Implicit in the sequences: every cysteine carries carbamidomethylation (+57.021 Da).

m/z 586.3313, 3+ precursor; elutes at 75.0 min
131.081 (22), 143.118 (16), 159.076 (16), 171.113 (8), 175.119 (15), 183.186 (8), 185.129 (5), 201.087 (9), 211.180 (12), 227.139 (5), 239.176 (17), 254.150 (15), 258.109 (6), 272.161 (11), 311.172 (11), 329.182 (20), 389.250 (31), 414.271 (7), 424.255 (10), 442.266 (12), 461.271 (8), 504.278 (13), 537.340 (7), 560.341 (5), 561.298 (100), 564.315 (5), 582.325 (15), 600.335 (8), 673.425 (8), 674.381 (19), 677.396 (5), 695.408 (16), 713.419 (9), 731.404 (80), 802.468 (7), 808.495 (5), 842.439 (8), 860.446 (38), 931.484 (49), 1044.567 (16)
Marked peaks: 175.119 -> y1+; 389.250 -> y3+; 504.278 -> y4+; 561.298 -> y5+; 674.381 -> y6+; 731.404 -> y7+; 860.446 -> y8+; 931.484 -> y9+; 1044.567 -> y10+; 159.076 -> b2+; 272.161 -> b3+; 329.182 -> b4+; 442.266 -> b5+; 600.335 -> b7+; 713.419 -> b8+; 842.439 -> y8-H2O+; 254.150 -> b3-H2O+; 311.172 -> b4-H2O+; 424.255 -> b5-H2O+; 582.325 -> b7-H2O+; 695.408 -> b8-H2O+; 808.495 -> b9-H2O+; 131.081 -> a2+; 414.271 -> a5+; 143.118 -> internal-IG-CO; 171.113 -> internal-IG; 185.129 -> internal-AI; 201.087 -> internal-AE; 258.109 -> internal-AEG
Putative peptide: SAIGIGTLLAEGIGDTIR, very high
Elemental formula: C76H133N21O26 | Theoretical neutral mass: 1755.9731 Da | Bond coverage: 14 of 17 | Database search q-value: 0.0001 | Species: Dehalobacter restrictus | Neutral mass: 1755.972 Da | Residues the ladder does not order: S1-A2, G6-T7, T16-I17

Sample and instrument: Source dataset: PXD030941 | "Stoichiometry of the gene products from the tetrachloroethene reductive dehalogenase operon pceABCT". The sample under study is from Dehalobacter restrictus. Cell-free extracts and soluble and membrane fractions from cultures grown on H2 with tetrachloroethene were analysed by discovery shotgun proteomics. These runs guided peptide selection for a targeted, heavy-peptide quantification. Enzymatic digestion was performed using trypsin. Precursors were fragmented using HCD; instrument: Orbitrap Exploris 480.